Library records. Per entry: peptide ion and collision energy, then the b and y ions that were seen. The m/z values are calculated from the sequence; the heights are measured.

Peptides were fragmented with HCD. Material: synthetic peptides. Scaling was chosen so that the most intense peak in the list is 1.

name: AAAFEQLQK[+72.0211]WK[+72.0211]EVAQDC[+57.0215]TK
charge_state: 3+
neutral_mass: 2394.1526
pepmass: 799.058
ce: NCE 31
Mz: [143.081,147.113,214.119,248.160,361.187,408.191,490.230,530.277,618.288,731.372,821.382,859.431,1017.994,1059.547,1127.046,1245.626]
abundance: [1.000,0.344,0.985,0.200,0.176,0.046,0.380,0.010,0.341,0.364,0.071,0.444,0.036,0.304,0.019,0.118]
assignment: ["b2+","y1+","b3+","y2+","b4+","y3+","b5+","b9++","b6+","b7+","y7+","b8+","y15++","b9+","y17++","b10+"]

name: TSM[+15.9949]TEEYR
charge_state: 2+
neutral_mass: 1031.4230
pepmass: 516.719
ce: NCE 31
Mz: [175.119,189.087,298.637,336.122,338.182,349.161,422.679,466.195,467.225,566.213,596.267,695.255,697.315,844.351,931.383]
abundance: [0.455,0.417,0.010,0.092,0.404,0.010,0.165,0.160,0.289,0.011,0.428,0.003,1.000,0.378,0.118]
assignment: ["y1+","b2+","y4++","b3+","y2+","y5++","y6++","y7++","y3+","b5+","y4+","b6+","y5+","y6+","y7+"]

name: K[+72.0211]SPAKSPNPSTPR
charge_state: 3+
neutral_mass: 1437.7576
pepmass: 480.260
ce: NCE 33
Mz: [175.119,272.172,279.156,288.155,292.674,336.190,373.219,384.704,441.738,456.245,460.251,557.304,584.340,671.372,768.400,855.432,882.468]
abundance: [0.111,0.075,0.208,0.049,0.033,0.027,0.074,0.038,0.010,0.176,0.192,1.000,0.088,0.219,0.120,0.026,0.081]
assignment: ["y1+","y2+","y5++","b2+","b5++","b6++","y3+","y7++","b8++","b4+","y4+","y5+","b5+","b6+","y7+","y8+","b8+"]

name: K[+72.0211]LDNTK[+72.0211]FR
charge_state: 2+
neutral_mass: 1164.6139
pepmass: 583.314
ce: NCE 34
Mz: [175.119,314.207,322.187,429.234,522.303,543.277,623.351,644.325,737.394,852.421,965.505]
abundance: [0.133,0.082,0.074,0.075,0.081,0.009,0.105,0.011,0.301,1.000,0.403]
assignment: ["y1+","b2+","y2+","b3+","y3+","b4+","y4+","b5+","y5+","y6+","y7+"]

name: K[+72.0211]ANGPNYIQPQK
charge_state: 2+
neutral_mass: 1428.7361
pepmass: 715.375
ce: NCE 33
Mz: [147.113,272.160,275.171,372.224,386.203,443.225,494.267,500.283,613.367,776.430,987.526,1044.547,1158.590,1229.627]
abundance: [0.426,0.239,0.105,1.000,0.195,0.100,0.079,0.081,0.109,0.129,0.206,0.233,0.341,0.081]
assignment: ["y1+","b2+","y2+","y3+","b3+","b4+","y8++","y4+","y5+","y6+","y8+","y9+","y10+","y11+"]

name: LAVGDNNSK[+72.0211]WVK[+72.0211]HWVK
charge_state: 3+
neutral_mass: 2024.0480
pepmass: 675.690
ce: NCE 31
Mz: [147.113,185.128,246.181,284.197,341.218,385.221,432.261,434.756,527.795,569.319,627.853,671.369,684.331,728.391,769.436,785.412,842.926,868.504,871.436,920.971,939.979,956.489,971.479,1054.583,1157.559,1254.699,1341.731,1455.774]
abundance: [0.247,1.000,0.136,0.042,0.017,0.026,0.201,0.014,0.017,0.262,0.016,0.220,0.018,0.096,0.293,0.180,0.091,0.216,0.512,0.458,0.004,0.192,0.015,0.262,0.003,0.104,0.065,0.031]
assignment: ["y1+","b2+","y2+","b3+","b4+","y5++","y3+","y6++","y7++","y4+","y8++","y9++","b7+","y10++","y5+","y11++","y12++","y6+","y13++","y14++","b15++","y15++","b9+","y7+","b10+","y8+","y9+","y10+"]

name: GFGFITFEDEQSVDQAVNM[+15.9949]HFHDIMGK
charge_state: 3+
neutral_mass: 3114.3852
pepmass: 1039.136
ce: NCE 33
Mz: [147.113,204.134,205.097,262.119,409.187,448.259,847.413,1245.550]
abundance: [0.576,0.302,0.651,1.000,0.367,0.400,0.269,0.232]
assignment: ["y1+","y2+","b2+","b3+","b4+","y4+","y7+","y10+"]

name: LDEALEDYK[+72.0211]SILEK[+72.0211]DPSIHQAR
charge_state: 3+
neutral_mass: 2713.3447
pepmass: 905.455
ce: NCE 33
Mz: [175.119,229.118,246.156,358.161,374.215,404.725,429.198,511.274,542.282,562.296,624.358,671.325,683.360,711.390,783.418,808.442,883.476,923.469,965.007,1022.521,1087.042,1123.585,1143.584,1252.628,1365.712,1478.796,1565.828]
abundance: [0.171,0.397,0.062,0.236,0.110,0.114,0.234,0.256,0.029,0.031,0.050,0.038,0.039,0.054,0.026,1.000,0.044,0.233,0.042,0.052,0.042,0.202,0.058,0.278,0.282,0.028,0.151]
assignment: ["y1+","b2+","y2+","b3+","y3+","y7++","b4+","y4+","b5+","y9++","y5+","b6+","y11++","y6+","y13++","y7+","y14++","y8+","y15++","y16++","y17++","y9+","y18++","y10+","y11+","y12+","y13+"]

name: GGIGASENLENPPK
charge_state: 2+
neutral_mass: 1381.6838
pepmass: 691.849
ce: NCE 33
Mz: [115.050,147.113,228.134,244.166,341.218,356.193,455.261,697.388,811.431,1027.505,1098.543,1155.564]
abundance: [0.065,1.000,0.166,0.271,0.930,0.140,0.181,0.109,0.278,0.302,0.162,0.201]
assignment: ["b2+","y1+","b3+","y2+","y3+","b5+","y4+","y6+","y7+","y9+","y10+","y11+"]

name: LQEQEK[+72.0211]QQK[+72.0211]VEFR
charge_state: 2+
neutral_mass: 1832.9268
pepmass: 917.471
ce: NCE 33
Mz: [175.119,242.150,322.187,371.193,451.230,499.251,550.298,603.828,628.294,750.414,828.410,878.473,956.468,1006.532,1084.527,1206.648,1284.643,1335.690,1463.749,1592.792]
abundance: [0.492,0.960,0.821,0.342,0.986,0.089,0.696,0.035,0.131,0.673,0.082,0.765,0.059,1.000,0.032,0.912,0.050,0.741,0.455,0.811]
assignment: ["y1+","b2+","y2+","b3+","y3+","b4+","y4+","y8++","b5+","y5+","b6+","y6+","b7+","y7+","b8+","y8+","b9+","y9+","y10+","y11+"]

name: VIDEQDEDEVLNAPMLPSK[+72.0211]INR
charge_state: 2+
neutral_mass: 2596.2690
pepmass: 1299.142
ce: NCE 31
Mz: [175.119,213.160,289.162,402.246,457.229,689.394,786.447,829.357,899.531,944.384,1073.427,1098.522,1127.624,1172.495,1198.661,1212.086,1285.579,1312.704,1425.788,1524.857]
abundance: [0.319,0.100,0.340,0.187,0.212,0.114,1.000,0.025,0.345,0.045,0.260,0.043,0.870,0.115,0.338,0.063,0.075,0.096,0.144,0.026]
assignment: ["y1+","b2+","y2+","y3+","b4+","y5+","y6+","b7+","y7+","b8+","b9+","b19++","y9+","b10+","y10+","b21++","b11+","y11+","y12+","y13+"]

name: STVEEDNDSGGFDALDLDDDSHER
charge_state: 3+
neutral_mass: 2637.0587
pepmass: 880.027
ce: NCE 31
Mz: [175.119,189.087,288.155,304.162,322.143,379.657,417.198,437.170,441.220,493.712,528.253,546.241,551.226,607.768,643.279,643.286,661.268,758.306,802.845,831.356,873.333,874.872,890.337,977.369,986.417,989.406,1034.391,1046.920,1101.444,1175.963,1214.528,1225.497,1232.481,1285.566,1400.592,1547.661,1661.704,1748.736]
abundance: [0.408,0.458,0.299,0.233,0.007,0.061,0.144,0.033,0.161,0.179,0.358,0.043,0.067,0.052,0.272,0.272,0.080,0.227,0.019,0.137,0.462,0.137,0.027,0.028,0.312,0.232,0.014,0.210,1.000,0.139,0.344,0.045,0.026,0.272,0.244,0.056,0.014,0.012]
assignment: ["y1+","b2+","b3+","y2+","y5++","y6++","b4+","y7++","y3+","y8++","y4+","b5+","y9++","y10++","y5+","y11++","b6+","y6+","y14++","y15++","y7+","y16++","b8+","b9+","y8+","y18++","b10+","y19++","y9+","y21++","y10+","y22++","b23++","y11+","y12+","y13+","y15+","y16+"]

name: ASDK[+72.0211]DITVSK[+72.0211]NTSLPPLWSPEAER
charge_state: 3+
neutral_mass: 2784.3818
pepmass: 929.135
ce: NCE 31
Mz: [175.119,274.103,301.151,304.162,375.199,402.193,437.706,474.219,495.243,542.775,589.246,591.301,601.294,688.326,702.330,702.846,746.362,803.378,874.405,902.447,956.499,987.489,989.479,1084.542,1141.581,1181.595,1241.621,1294.679,1303.638,1381.711,1482.759,1604.801]
abundance: [0.214,0.120,0.005,0.011,0.020,0.068,0.019,0.085,0.027,0.139,0.146,1.000,0.225,0.176,0.181,0.043,0.017,0.068,0.198,0.104,0.013,0.072,0.038,0.206,0.003,0.757,0.005,0.041,0.007,0.069,0.040,0.003]
assignment: ["y1+","b3+","y5++","y2+","y3+","b7++","y7++","b4+","b9++","y9++","b5+","y10++","y5+","y6+","b6+","b12++","b13++","b7+","y7+","b8+","b17++","y8+","b9+","y9+","b20++","y10+","b22++","y11+","b11+","y12+","y13+","b14+"]